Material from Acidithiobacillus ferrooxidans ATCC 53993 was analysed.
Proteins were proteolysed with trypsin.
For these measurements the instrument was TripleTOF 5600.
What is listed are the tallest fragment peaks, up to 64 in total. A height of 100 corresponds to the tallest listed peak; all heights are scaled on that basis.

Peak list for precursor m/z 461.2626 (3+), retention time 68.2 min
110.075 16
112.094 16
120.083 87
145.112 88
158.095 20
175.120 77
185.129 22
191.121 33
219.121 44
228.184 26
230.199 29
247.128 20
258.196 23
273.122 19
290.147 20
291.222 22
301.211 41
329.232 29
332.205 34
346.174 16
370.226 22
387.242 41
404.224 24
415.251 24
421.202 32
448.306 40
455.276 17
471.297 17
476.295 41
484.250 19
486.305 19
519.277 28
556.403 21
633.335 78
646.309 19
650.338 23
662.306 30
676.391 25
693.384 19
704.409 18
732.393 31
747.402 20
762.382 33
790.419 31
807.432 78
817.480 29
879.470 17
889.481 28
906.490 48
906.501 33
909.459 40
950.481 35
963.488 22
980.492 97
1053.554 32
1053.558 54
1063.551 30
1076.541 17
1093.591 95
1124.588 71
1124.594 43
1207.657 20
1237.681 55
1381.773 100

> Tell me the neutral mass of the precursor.
The calculation (m/z − 1.00728) × 3 returns 1380.766 Da.

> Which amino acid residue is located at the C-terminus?
Arginine, R.

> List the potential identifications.
(+144.10)-IAFVNK(+144.10)MDR
Conf.: 0.99

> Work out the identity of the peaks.
120.083 imm(F)
807.432 y5
175.120 y1
1053.558 y7
906.490 y6
1124.594 y8
476.295 b3
448.306 a3
230.199 a1
329.232 b2
889.481 y6-NH3
519.277 internal K(+144.10)MD
404.224 y5^2
258.196 b1
158.095 y1-NH3
1207.657 b8
290.147 y2
273.122 y2-NH3
693.384 y4

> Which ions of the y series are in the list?
y1, y2, y4, y5, y6, y7 and y8.

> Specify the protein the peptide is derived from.
Elongation factor G (fusA, B5ELX6), residues 138 to 146.

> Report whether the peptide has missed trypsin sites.
1 skipped, after K6.